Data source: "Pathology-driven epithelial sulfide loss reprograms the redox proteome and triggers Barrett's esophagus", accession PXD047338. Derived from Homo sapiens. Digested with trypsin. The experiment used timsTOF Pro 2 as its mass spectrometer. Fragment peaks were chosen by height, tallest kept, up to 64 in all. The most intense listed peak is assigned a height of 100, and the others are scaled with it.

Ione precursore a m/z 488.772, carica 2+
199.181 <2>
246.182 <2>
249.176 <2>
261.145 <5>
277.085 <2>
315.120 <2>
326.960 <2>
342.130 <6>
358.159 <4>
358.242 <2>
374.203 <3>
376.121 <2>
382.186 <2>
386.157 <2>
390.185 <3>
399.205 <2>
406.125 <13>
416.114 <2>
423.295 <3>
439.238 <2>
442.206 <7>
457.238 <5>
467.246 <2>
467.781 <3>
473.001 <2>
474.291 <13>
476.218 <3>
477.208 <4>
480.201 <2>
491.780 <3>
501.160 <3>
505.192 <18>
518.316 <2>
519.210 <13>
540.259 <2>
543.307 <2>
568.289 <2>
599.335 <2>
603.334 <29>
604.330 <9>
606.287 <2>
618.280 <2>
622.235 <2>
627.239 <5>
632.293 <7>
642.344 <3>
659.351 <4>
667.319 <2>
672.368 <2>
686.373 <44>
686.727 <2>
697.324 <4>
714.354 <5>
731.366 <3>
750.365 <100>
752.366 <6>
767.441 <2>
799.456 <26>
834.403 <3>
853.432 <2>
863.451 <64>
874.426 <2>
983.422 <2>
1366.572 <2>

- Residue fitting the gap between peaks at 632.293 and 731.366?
  The separation is 99.073, consistent with valine (V) at residue mass 99.068.

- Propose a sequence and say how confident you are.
  IIM[+15.9949]EEVVK
Estimated confidence: very strong, 99%

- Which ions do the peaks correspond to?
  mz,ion
750.365,y6
863.451,y7
686.373,y6-CH4SO
603.334,y5
799.456,y7-CH4SO
505.192,M[+15.9949]EEV internal
474.291,y4
519.210,IM[+15.9949]EE internal
406.125,M[+15.9949]EE internal
632.293,b5
358.159,EEV internal
731.366,b6
199.181,a2
246.182,y2
277.085,M[+15.9949]E internal

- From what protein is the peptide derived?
  Envoplakin (EVPL, Q92817), residues 1460 to 1467.

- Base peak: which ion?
  The peak at m/z 750.365 is assigned to y6, which represents the last 6 residues (MEEVVK), charge 1+.

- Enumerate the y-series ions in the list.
  y2, y4, y5, y6 and y7.